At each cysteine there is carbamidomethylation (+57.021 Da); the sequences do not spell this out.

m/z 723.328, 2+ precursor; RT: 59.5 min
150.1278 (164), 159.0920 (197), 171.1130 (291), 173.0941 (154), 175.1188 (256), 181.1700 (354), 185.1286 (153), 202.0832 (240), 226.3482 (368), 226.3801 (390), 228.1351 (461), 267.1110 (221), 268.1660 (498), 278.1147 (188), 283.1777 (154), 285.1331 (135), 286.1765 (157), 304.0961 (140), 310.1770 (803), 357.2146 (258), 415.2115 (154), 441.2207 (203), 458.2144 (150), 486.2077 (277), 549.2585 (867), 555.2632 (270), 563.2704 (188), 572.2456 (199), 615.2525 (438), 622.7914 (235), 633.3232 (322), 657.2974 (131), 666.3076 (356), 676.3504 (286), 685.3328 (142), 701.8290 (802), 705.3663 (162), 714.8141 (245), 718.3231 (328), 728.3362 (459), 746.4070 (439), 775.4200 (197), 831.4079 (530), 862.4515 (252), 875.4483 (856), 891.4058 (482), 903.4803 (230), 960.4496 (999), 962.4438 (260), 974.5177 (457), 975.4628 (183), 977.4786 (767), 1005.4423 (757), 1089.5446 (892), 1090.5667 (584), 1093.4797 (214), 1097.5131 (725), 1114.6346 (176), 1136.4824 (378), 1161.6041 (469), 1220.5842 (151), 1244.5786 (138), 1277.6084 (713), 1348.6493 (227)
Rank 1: [Carbamyl]-ASFHELYNMYK
Confidence: very likely, 90%
Formula: C66H92N16O19S
Monoisotopic mass: 1444.6445 Da
Backbone bonds with an ion: 9 of 10
Protein match: Unconventional myosin-VI (MYO6, Q9UM54)
Protein's organism: Homo sapiens
Precursor neutral mass: 1444.641 Da
Residues whose order the peaks leave open: Y10-K11
Matched peaks:
202.08 → b(2)
310.18 → y(2)
441.22 → y(3)
458.21 → a(4)
486.21 → b(4)
549.26 → y(8)^2
555.26 → y(4)
615.25 → b(5)
622.79 → y(9)^2
657.30 → y(10)-18^2
666.31 → y(10)^2
714.81 → p-17^2
718.32 → y(5)
728.34 → b(6)
831.41 → y(6)
891.41 → b(7)
960.45 → y(7)
1005.44 → b(8)
1097.51 → y(8)
1136.48 → b(9)
1244.58 → y(9)

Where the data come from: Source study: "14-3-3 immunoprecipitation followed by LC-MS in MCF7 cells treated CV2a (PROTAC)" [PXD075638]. Source organism: Homo sapiens. Sample conditions: strain: MCF7; material: cells; extract: pan-14-3-3 immunoprecipitation. Cleavage enzyme: trypsin. Fragment spectra were generated by HCD and measured on Orbitrap Exploris 480.